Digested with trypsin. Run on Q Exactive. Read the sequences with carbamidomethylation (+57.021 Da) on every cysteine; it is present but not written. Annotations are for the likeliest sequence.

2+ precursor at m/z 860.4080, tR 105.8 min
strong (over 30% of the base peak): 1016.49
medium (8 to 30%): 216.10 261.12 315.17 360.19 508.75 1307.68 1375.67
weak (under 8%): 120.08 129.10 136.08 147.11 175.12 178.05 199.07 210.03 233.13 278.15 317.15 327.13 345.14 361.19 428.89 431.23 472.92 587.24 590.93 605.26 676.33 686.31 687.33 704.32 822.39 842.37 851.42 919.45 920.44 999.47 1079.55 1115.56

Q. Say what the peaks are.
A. 175.12 = y1, 822.39 = y6, 1016.49 = y8, 508.75 = y8²⁺, 1115.56 = y9, 1375.67 = y11, 216.10 = b3, 345.14 = b4, 605.26 = b6, 704.32 = b7, 999.47 = y8-NH3, 327.13 = b4-H2O, 587.24 = b6-H2O, 686.31 = b7-H2O, 317.15 = a4, 676.33 = a7, 233.13 = internal-PY-CO, 261.12 = internal-PY, 360.19 = internal-PYV, 136.08 = immonium Y

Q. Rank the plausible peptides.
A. AGSEPYVPPPSYWNR
Probability correct: 99%

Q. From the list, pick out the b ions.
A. b3, b4, b6 and b7.